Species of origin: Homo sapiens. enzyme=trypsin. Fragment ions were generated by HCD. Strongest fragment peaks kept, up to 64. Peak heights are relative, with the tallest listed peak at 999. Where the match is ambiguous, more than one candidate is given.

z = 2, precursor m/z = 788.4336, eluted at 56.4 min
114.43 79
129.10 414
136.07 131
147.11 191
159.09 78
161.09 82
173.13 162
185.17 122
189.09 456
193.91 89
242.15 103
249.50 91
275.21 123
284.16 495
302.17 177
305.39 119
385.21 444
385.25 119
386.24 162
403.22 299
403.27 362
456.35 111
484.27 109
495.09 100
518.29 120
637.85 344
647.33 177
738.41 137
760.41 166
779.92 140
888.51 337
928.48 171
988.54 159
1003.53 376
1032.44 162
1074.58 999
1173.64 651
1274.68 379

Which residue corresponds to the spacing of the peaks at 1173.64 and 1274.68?
The peaks are 101.04 apart, matching threonine (T) with residue mass 101.05.

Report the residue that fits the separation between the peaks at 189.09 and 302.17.
They sit 113.08 apart, and that matches leucine or isoleucine (L/I) (residue mass 113.08).

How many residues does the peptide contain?
14 residues in total.

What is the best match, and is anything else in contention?
TSLTVADKIEDQKK
Posterior probability: 99%

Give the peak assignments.
y1-H2O (129.10), y1 (147.11), a2 (161.09), b2 (189.09), y2 (275.21), b3-H2O (284.16), b3 (302.17), b4-H2O (385.21), y3-H2O (385.25), y3-NH3 (386.24), b4 (403.22), y3 (403.27), b5-H2O (484.27), y4 (518.29), y11++ (637.85), y5 (647.33), y6 (760.41), p-NH3++ (779.92), y7 (888.51), y8 (1003.53), y9 (1074.58), y10 (1173.64), y11 (1274.68)

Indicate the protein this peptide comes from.
Kinesin-like protein KIF11 (KIF11, P52732), residues 660 to 673.

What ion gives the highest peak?
Assignment for m/z 1074.58: y9, i.e. the last 9 residues (ADKIEDQKK), charge 1+.